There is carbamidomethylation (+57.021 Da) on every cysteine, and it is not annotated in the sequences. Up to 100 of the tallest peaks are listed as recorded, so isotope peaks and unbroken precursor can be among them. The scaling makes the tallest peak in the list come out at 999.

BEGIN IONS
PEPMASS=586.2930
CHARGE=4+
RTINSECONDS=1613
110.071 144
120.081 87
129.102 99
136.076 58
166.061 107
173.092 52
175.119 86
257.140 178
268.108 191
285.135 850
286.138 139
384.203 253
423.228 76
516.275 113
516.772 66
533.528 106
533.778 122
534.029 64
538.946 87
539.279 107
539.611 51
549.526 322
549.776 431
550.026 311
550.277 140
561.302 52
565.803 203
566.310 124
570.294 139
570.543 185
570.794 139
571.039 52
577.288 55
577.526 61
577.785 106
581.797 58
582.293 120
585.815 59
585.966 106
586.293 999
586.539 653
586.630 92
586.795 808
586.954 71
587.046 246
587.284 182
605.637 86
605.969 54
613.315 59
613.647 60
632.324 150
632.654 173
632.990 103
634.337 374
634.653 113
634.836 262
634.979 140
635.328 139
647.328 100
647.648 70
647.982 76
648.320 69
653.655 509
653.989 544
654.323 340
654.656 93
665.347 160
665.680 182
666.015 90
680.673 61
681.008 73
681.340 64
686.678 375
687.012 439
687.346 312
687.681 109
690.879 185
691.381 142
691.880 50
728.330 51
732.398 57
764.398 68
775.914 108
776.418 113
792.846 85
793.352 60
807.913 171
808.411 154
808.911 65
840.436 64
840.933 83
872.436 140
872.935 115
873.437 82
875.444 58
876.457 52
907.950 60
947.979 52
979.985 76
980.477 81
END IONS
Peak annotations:
* 110.071 = immonium H
* 120.081 = immonium F
* 136.076 = immonium Y
* 175.119 = y1
* 257.140 = a2
* 285.135 = b2
* 286.138 = b2 13C
* 384.203 = b3
* 423.228 = y11 3+
* 516.275 = y9 2+
* 516.772 = y9 2+ 13C
* 538.946 = y14 3+
* 539.279 = y14 3+ 13C
* 539.611 = y14 3+ 13C2
* 549.526 = y20 4+
* 549.776 = y20 4+ 13C
* 550.026 = y20 4+ 13C2
* 550.277 = y20 4+ 13C3
* 565.803 = y10 2+
* 566.310 = y10 2+ 13C
* 570.294 = prec-CH4SO 4+
* 570.543 = prec-CH4SO 4+ 13C
* 570.794 = prec-CH4SO 4+ 13C2
* 571.039 = prec-CH4SO 4+ 13C3
* 581.797 = prec-H2O 4+
* 586.293 = prec 4+
* 586.539 = prec 4+ 13C
* 586.795 = prec 4+ 13C2
* 587.046 = prec 4+ 13C3
* 605.637 = y16 3+
* 605.969 = y16 3+ 13C
* 634.337 = y11 2+
* 634.653 = y17 3+
* 634.836 = y11 2+ 13C
* 634.979 = y17 3+ 13C
* 635.328 = y11 2+ 13C2
* 653.655 = y18 3+
* 653.989 = y18 3+ 13C
* 654.323 = y18 3+ 13C2
* 654.656 = y18 3+ 13C3
* 680.673 = b19 3+
* 681.008 = b19 3+ 13C
* 681.340 = b19 3+ 13C2
* 686.678 = y19 3+
* 687.012 = y19 3+ 13C
* 687.346 = y19 3+ 13C2
* 687.681 = y19 3+ 13C3
* 690.879 = y12 2+
* 691.381 = y12 2+ 13C
* 691.880 = y12 2+ 13C2
* 728.330 = b7
* 732.398 = y13-CH4SO 2+
* 764.398 = y13 2+
* 775.914 = y14-CH4SO 2+
* 776.418 = y14-CH4SO 2+ 13C
* 807.913 = y14 2+
* 808.411 = y14 2+ 13C
* 808.911 = y14 2+ 13C2
* 840.436 = y15-CH4SO 2+
* 840.933 = y15-CH4SO 2+ 13C
* 872.436 = y15 2+
* 872.935 = y15 2+ 13C
* 873.437 = y15 2+ 13C2
* 875.444 = y8
* 876.457 = y8 13C
* 907.950 = y16 2+
* 947.979 = y18-CH4SO 2+
* 979.985 = y18 2+
* 980.477 = y18 2+ 13C
Possible sequences:
1) FHVGSAESM[+15.9949]LHVRPGGYTPQR - very strong
PTMs: oxidation on M9; Theoretical neutral mass: 2341.1386 Da; Precursor mass error: +1.8 ppm; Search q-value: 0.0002

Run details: Run on Orbitrap Fusion ETD, fragmented with HCD. No biological sample was used; the peptides were synthesised.